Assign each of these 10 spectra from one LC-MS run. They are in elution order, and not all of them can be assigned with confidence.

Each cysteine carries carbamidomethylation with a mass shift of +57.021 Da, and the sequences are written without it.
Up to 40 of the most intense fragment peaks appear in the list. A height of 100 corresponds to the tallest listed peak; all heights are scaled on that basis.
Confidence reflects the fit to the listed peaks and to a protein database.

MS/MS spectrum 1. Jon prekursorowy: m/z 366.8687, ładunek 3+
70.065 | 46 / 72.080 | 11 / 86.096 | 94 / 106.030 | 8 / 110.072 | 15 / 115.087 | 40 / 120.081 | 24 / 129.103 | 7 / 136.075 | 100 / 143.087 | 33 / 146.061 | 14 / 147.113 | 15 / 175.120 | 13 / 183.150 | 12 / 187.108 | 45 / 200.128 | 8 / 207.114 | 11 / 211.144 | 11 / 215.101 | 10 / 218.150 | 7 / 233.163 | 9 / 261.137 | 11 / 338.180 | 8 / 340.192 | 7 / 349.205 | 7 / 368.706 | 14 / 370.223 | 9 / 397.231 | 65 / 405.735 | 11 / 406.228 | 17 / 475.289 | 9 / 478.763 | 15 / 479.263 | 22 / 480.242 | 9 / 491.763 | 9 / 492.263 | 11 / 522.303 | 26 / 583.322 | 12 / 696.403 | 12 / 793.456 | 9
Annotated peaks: immonium P (70.065), immonium V (72.080), immonium L/I (86.096), immonium H (110.072), a2 (115.087), y1-H2O (129.103), immonium Y (136.075), y1 (147.113), int PL-CO (183.150), int PL (211.144), y2 (218.150), y6-NH3++ (340.192), y7++ (397.231), y8++ (478.763), int LEHV (479.263), y5 (583.322), y6 (696.403), y7 (793.456)
Best candidate: AAYPLEHVAK - probable
Theoretical neutral mass: 1097.5869 Da
Share of listed intensity explained: 61%
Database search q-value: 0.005
Protein: Phosphoenolpyruvate carboxykinase (ATP) (pckA, A0ABR6V9A8)
Precursor neutral mass: 1097.584 Da

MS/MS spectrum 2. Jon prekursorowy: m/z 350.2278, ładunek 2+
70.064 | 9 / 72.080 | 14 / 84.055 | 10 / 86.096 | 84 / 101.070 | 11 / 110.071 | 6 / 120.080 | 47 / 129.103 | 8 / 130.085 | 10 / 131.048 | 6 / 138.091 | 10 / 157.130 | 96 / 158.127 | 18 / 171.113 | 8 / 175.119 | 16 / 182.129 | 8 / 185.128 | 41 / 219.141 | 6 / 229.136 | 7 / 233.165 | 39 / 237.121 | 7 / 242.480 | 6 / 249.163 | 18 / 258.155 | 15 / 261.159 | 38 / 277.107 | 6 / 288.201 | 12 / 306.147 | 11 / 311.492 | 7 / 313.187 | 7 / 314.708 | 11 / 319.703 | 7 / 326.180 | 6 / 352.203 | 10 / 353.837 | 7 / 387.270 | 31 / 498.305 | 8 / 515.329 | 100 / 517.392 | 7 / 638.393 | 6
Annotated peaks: no ion series assigned
Best candidate: none found
Precursor neutral mass: 698.441 Da

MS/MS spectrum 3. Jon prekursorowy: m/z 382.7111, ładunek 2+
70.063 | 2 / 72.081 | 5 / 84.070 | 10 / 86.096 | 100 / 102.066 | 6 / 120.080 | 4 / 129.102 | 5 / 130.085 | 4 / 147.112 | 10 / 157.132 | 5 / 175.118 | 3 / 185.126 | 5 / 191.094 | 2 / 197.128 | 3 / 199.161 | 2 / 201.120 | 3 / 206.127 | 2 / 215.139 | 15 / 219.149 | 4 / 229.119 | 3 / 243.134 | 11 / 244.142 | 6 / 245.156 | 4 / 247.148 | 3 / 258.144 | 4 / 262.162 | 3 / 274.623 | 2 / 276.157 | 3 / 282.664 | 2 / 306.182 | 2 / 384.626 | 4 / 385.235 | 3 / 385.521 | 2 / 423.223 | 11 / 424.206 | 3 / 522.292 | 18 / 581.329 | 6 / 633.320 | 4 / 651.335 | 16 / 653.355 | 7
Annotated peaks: no ion series assigned
Best candidate: no reliable match
Precursor neutral mass: 763.408 Da

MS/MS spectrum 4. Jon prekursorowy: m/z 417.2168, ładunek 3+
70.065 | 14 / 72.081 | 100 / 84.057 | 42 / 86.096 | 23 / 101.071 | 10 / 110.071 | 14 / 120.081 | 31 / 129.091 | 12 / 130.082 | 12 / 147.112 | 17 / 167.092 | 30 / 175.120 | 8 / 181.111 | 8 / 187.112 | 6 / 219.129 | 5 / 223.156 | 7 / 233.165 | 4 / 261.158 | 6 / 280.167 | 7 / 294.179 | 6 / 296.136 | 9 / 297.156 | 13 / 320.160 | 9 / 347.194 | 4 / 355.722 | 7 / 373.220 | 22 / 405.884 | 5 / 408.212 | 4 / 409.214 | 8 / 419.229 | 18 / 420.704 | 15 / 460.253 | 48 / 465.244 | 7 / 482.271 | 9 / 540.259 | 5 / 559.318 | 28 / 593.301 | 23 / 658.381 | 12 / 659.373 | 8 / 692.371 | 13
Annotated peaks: no ion series assigned
Best candidate: not identified
Precursor neutral mass: 1248.629 Da
Part of the spectrum fits: HIDVQVVSPTR, charge 3, m/z 417.57; its peaks: y1 (175.120), y3 (373.220), y4 (460.253), b4 (465.244), y5 (559.318), b5 (593.301), b6 (692.371)

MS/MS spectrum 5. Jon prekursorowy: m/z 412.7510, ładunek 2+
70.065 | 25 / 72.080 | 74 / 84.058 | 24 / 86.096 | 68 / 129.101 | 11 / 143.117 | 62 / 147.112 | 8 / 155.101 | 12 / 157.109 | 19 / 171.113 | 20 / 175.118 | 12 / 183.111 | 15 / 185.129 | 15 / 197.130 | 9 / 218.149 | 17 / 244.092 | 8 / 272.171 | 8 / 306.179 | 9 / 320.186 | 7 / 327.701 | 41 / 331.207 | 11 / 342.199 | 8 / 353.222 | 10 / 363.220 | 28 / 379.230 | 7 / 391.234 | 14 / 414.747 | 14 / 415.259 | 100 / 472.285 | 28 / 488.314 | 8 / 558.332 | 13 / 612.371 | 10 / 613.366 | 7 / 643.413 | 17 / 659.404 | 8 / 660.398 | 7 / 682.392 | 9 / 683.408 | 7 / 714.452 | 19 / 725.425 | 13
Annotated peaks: no ion series assigned
Best candidate: unassigned
Precursor neutral mass: 823.487 Da

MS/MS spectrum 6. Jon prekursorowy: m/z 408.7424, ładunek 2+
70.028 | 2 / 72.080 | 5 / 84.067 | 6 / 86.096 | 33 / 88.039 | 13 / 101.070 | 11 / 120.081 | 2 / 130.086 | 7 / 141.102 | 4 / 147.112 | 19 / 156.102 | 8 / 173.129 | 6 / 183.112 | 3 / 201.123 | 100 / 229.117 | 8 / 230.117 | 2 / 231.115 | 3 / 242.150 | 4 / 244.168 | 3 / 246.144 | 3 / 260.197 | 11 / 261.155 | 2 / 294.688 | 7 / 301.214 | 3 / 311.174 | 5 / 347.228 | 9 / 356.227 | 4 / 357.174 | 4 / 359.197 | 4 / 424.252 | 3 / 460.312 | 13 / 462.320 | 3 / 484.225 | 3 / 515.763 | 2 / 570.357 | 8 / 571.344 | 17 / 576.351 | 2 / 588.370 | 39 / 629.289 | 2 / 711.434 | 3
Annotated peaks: immonium L/I (86.096), a1 (88.039), immonium Q (101.070), y1-NH3 (130.086), y1 (147.112), a2 (201.123), b2 (229.117), int IQ (242.150), y2 (260.197), y5++ (294.688), y3 (347.228), b3 (357.174), y4 (460.312), y5-H2O (570.357), y5-NH3 (571.344), y5 (588.370)
Best candidate: DIQLSIK - probable
Theoretical neutral mass: 815.4753 Da
Share of listed intensity explained: 78%
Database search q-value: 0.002
Protein: Sn-glycerol-3-phosphate ABC transporter ATP-binding protein UgpC (ugpC, A0ABR6V4S7)
Precursor neutral mass: 815.470 Da

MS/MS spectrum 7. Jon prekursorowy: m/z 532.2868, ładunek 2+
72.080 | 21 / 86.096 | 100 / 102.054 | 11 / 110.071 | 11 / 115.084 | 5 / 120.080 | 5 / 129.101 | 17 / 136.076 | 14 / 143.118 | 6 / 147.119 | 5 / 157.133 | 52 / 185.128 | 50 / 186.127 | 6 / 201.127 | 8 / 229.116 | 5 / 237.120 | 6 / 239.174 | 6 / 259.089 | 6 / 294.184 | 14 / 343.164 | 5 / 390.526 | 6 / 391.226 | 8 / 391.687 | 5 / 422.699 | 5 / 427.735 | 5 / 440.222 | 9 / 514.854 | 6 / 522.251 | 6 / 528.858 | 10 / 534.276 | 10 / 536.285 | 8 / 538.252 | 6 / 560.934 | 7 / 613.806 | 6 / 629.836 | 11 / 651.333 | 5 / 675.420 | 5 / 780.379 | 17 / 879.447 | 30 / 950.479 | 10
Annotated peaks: no ion series assigned
Best candidate: none found
Precursor neutral mass: 1062.559 Da

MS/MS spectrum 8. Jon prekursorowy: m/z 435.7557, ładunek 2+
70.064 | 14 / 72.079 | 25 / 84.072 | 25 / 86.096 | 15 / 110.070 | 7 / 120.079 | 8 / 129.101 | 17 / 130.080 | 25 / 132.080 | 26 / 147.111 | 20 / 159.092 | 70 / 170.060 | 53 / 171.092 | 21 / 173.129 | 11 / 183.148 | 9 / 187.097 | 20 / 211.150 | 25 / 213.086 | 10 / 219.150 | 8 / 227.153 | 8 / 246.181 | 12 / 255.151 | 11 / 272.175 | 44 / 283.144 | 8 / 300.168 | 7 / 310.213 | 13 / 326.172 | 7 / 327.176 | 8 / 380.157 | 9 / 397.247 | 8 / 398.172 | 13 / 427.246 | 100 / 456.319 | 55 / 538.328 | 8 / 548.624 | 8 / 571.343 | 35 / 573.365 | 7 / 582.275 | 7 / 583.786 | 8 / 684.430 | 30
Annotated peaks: no ion series assigned
Best candidate: no peptide assigned
Precursor neutral mass: 869.497 Da

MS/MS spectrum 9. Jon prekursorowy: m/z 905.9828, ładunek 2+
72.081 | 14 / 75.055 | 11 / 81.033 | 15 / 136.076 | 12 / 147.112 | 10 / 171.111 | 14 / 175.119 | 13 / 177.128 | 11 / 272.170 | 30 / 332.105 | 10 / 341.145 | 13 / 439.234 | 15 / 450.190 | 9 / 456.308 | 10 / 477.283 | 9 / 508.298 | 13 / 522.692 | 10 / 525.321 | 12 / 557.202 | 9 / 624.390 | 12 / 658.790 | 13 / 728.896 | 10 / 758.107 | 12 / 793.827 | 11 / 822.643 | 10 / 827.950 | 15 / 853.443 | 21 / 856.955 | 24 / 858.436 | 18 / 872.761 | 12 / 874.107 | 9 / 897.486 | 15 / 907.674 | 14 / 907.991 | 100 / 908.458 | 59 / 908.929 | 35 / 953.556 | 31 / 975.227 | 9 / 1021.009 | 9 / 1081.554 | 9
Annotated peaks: no ion series assigned
Best candidate: unidentified
Precursor neutral mass: 1809.951 Da

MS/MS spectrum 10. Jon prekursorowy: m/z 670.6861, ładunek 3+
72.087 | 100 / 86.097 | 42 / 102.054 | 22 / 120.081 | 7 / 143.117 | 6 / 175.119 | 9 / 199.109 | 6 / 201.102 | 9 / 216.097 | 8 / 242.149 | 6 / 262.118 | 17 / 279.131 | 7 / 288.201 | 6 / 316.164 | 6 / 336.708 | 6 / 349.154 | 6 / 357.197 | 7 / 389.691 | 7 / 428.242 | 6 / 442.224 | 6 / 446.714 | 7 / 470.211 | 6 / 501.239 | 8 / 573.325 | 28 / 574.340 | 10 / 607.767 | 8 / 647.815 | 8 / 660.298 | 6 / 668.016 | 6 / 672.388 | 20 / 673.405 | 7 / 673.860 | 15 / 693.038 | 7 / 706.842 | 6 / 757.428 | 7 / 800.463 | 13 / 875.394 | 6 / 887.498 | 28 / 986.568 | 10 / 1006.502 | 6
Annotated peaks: no ion series assigned
Best candidate: not identified
Precursor neutral mass: 2009.036 Da

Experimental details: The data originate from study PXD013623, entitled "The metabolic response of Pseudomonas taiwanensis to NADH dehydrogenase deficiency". The biological material was derived from Pseudomonas taiwanensis. Conditions of this sample: strain: VLB120; material: cells. Proteins were proteolysed with trypsin. Analysis was carried out on 6550 iFunnel Q-TOF LC/MS.